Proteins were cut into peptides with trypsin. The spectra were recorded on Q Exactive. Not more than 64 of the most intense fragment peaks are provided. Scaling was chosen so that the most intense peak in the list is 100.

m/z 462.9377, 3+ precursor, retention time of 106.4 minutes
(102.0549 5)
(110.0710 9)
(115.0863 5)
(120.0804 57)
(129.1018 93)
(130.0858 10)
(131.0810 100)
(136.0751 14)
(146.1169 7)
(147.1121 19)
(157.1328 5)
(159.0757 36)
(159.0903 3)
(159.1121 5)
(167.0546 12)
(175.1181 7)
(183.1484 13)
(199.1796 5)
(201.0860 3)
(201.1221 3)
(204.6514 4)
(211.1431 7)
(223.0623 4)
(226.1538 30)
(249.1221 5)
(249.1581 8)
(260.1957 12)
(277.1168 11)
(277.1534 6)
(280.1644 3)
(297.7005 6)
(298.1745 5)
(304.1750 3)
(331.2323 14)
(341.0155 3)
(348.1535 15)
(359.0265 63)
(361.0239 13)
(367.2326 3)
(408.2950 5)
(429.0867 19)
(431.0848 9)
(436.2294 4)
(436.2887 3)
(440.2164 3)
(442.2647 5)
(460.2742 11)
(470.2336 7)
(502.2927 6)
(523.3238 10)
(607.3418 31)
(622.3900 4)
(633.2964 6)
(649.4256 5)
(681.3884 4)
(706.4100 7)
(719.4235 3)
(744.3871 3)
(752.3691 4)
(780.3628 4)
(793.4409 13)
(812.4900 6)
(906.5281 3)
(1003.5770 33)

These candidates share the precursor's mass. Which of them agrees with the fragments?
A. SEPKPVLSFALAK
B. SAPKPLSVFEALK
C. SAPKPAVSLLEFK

B, i.e. SAPKPLSVFEALK.

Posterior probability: 0.99
Peaks accounted for:
  102.0549 immonium E
  120.0804 immonium F
  129.1018 y1-H2O
  130.0858 y1-NH3
  131.0810 a2
  147.1121 y1
  159.0757 b2
  183.1484 int PL-CO
  201.0860 int EA
  201.1221 int LS
  211.1431 int PL
  226.1538 int PK
  249.1221 int FE-CO
  260.1957 y2
  277.1168 int FE
  280.1644 int PLS-H2O
  298.1745 int PLS
  304.1750 y5^2+
  331.2323 y3
  348.1535 int FEA
  436.2887 int PKPL
  442.2647 y4-H2O
  460.2742 y4
  502.2927 y9^2+
  523.3238 int PKPLS
  607.3418 y5
  622.3900 int PKPLSV
  681.3884 b7
  706.4100 y6
  793.4409 y7
  906.5281 y8
  1003.5770 y9